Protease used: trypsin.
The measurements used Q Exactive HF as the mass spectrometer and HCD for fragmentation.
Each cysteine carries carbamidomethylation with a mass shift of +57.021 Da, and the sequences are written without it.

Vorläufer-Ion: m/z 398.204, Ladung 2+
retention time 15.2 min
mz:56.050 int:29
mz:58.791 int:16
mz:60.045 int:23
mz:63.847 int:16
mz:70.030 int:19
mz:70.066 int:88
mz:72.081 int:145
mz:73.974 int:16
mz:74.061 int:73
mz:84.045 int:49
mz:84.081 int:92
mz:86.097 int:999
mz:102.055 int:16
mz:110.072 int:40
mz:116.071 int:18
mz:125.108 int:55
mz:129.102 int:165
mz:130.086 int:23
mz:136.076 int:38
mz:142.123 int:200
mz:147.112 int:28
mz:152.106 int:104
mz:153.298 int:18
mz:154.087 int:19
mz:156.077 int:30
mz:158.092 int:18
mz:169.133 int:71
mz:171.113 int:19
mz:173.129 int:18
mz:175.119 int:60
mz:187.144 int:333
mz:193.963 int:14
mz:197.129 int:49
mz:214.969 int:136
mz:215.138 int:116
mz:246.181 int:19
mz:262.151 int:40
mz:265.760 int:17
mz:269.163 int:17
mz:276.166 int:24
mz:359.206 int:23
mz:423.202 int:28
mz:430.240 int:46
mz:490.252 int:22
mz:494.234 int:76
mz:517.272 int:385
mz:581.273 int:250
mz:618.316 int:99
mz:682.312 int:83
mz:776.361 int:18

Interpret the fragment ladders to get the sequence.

Neutral mass 794.393 Da (precursor m/z 398.204, 2+).

y ladder from the C-terminus, baseline water + proton = 19.018:
y1 175.119: +156.101 = R
y2 276.166: +101.047 = T
y3 423.202: +147.036 = M(+15.99)
y4 494.234: +71.032 = A
y5 581.273: +87.039 = S
y6 682.312: +101.039 = T
Gap from the last y ion to MH+: 113.09 = L/I

Match = LTSAM[+15.9949]TR, mass (calc.) = 794.396 Da. The mass differences alone cannot distinguish L from I.

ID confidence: almost certain, 99%
Interpreted peaks:
* 60.045 = imm(S)
* 74.061 = imm(T)
* 86.097 = imm(L/I)
* 158.092 = y1-NH3+
* 175.119 = y1+
* 187.144 = a2+
* 197.129 = b2-H2O+
* 215.138 = b2+
* 276.166 = y2+
* 359.206 = y3-CH4SO+
* 423.202 = y3+
* 430.240 = y4-CH4SO+
* 494.234 = y4+
* 517.272 = y5-CH4SO+
* 581.273 = y5+
* 618.316 = y6-CH4SO+
* 682.312 = y6+